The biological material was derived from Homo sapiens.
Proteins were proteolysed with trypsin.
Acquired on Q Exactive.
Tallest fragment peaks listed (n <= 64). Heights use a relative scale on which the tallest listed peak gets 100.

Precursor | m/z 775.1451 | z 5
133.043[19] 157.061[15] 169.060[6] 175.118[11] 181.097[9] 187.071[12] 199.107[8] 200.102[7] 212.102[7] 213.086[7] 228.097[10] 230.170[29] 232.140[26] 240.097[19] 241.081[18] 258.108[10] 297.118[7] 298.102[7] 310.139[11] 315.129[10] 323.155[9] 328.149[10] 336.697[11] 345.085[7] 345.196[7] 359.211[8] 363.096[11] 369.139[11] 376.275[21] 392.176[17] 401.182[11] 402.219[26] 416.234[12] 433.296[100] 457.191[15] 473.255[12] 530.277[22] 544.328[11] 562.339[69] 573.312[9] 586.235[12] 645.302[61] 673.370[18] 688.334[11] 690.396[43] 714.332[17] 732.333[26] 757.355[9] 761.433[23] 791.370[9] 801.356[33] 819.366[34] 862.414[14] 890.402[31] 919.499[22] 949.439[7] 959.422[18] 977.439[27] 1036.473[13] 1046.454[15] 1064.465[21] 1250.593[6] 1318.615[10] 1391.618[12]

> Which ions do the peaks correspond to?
{"376.28": "y1", "433.30": "y2", "562.34": "y3", "690.40": "y4", "761.43": "y5", "919.50": "y7", "1250.59": "y10", "359.21": "b1", "416.23": "b2", "473.26": "b3", "530.28": "b4", "645.30": "b5", "732.33": "b6", "819.37": "b7", "890.40": "b8", "977.44": "b9", "1064.47": "b10", "1391.62": "b13", "544.33": "y3-H2O", "673.37": "y4-NH3", "336.70": "y4-H2O++", "801.36": "b7-H2O", "959.42": "b9-H2O", "1046.45": "b10-H2O", "791.37": "a7", "949.44": "a9", "1036.47": "a10", "169.06": "int. GE-H2O", "181.10": "int. PT-H2O", "187.07": "int. GE", "199.11": "int. PT", "200.10": "int. AQ", "240.10": "int. EQ-H2O", "258.11": "int. EQ", "297.12": "int. EQG-H2O", "310.14": "int. PTE-H2O", "315.13": "int. EQG", "328.15": "int. PTE", "345.09": "int. C(cam)SD-H2O", "363.10": "int. C(cam)SD", "457.19": "int. PTEE", "586.24": "int. PTEEE", "133.04": "immonium C(cam)", "230.17": "tag ion"}

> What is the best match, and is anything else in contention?
(tmt)-EGGGDSSASSPTEEEQEQGEIGAC(cam)SDEGTAQEGK(tmt)
Estimated probability: 0.99

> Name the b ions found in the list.
b1, b2, b3, b4, b5, b6, b7, b8, b9, b10 and b13.

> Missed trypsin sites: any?
No site was missed.

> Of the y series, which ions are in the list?
y1, y2, y3, y4, y5, y7 and y10.